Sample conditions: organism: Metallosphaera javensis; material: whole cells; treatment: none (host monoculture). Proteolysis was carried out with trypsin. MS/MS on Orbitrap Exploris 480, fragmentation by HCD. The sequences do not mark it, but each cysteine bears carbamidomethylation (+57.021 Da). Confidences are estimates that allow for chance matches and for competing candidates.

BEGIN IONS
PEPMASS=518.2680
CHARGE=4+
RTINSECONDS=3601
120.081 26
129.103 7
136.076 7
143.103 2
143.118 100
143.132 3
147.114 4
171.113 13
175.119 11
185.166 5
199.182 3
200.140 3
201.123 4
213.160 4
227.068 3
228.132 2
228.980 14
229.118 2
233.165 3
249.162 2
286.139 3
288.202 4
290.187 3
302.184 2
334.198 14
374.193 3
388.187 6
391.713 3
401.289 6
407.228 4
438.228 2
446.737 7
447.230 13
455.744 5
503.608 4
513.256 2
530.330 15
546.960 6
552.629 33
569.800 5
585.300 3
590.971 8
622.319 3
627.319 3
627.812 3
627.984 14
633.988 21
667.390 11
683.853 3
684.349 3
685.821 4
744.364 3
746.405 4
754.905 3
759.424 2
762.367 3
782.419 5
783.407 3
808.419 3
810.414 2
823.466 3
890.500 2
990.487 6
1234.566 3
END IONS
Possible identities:
1. GLEDFK(me)IDLDQDHELLR (0.75)
2. GLED(me)FKIDLDQDHELLR (0.10)
3. GLE(me)DFKIDLDQDHELLR (0.05)
Precursor neutral mass: 2069.043 Da
Annotation, taking the likeliest candidate: 120.081 (immonium F), 143.118 (a2), 171.113 (b2), 175.119 (y1), 201.123 (internal-ID-CO), 229.118 (internal-ID), 288.202 (y2), 290.187 (internal-FK(me)), 334.198 (y5²⁺), 391.713 (y6²⁺), 401.289 (y3), 446.737 (y7-H2O²⁺), 447.230 (y7-NH3²⁺), 455.744 (y7²⁺), 503.608 (y12³⁺), 513.256 (y8²⁺), 530.330 (y4), 552.629 (y13³⁺), 569.800 (y9²⁺), 590.971 (y14³⁺), 633.988 (y15³⁺), 667.390 (y5), 683.853 (y11²⁺), 684.349 (y11²⁺ iso1), 754.905 (y12²⁺), 782.419 (y6)